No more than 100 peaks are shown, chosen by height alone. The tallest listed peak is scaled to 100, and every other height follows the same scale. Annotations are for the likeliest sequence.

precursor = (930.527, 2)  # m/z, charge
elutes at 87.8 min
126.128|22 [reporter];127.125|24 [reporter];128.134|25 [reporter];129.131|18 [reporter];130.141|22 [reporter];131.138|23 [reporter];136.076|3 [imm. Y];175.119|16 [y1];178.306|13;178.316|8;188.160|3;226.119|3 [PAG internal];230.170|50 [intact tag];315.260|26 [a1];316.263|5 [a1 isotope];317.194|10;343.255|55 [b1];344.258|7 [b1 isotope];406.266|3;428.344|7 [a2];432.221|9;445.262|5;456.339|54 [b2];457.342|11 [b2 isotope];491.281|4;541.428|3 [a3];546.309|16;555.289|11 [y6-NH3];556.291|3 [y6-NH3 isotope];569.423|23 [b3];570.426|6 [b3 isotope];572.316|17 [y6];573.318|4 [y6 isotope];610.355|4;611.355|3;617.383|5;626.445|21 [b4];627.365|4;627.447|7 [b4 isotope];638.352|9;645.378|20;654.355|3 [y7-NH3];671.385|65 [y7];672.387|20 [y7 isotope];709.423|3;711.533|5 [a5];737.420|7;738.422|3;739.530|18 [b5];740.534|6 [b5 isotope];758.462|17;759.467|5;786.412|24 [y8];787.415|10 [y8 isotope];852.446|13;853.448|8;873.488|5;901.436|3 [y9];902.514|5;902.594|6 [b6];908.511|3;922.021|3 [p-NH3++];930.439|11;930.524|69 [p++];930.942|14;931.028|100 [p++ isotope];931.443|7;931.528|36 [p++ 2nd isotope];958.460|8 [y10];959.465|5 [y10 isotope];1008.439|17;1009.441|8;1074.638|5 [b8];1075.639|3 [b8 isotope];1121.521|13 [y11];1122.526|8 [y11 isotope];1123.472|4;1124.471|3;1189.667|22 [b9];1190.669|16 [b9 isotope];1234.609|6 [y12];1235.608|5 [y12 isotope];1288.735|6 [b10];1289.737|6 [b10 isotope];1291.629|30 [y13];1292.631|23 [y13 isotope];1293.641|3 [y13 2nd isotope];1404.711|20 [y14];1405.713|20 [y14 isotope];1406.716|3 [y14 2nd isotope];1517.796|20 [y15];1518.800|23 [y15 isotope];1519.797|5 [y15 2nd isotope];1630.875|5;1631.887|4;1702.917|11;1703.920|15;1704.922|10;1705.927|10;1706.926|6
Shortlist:
1. [TMT6plex]-IIIGLYGDDVPAGTAR | 99%
Mods: a TMT 6/10/11-plex tag on the N-terminus
Elemental formula: C81[13C]4H139N20[15N]O25
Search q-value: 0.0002
Measured neutral mass: 1859.039 Da
Residues whose order the peaks leave open: P11-A15

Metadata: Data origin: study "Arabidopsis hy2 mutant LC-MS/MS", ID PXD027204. The origin of the sample is Arabidopsis thaliana. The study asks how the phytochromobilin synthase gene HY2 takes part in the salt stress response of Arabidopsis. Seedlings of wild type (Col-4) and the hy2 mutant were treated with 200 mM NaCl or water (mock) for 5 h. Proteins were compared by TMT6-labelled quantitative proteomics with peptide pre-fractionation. The sample: strain: Col-4; material: seedlings; genotype: wild type; medium: half-strength Murashige and Skoog, 1% sucrose, agar; fraction: 5. Digestion enzyme: trypsin. Instrument: Orbitrap Fusion Lumos, HCD.